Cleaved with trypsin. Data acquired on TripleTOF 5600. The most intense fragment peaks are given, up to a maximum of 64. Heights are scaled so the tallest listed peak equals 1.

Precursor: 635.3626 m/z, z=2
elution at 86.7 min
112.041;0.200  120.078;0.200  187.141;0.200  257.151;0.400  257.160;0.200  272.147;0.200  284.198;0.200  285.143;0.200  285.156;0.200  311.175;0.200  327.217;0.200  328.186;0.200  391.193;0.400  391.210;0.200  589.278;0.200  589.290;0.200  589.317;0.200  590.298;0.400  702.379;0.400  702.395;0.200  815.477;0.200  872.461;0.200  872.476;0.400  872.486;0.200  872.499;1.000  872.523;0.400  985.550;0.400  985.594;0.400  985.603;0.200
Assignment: AGGVLGILGELDR
ID confidence: 0.90
Competing matches: -
Mods: none
Chemical formula: C55H96N16O18
Precursor mass error: +1.4 ppm
Matched intensity: 22%
Observed mass: 1268.711 Da
Order not shown by the fragments: A1-V4, G9-R13
Identified fragments: a4 at 257.160 | b4 at 285.156 | y5 at 589.290 | y6 at 702.379 | y7 at 815.477 | y8 at 872.486 | y9 at 985.550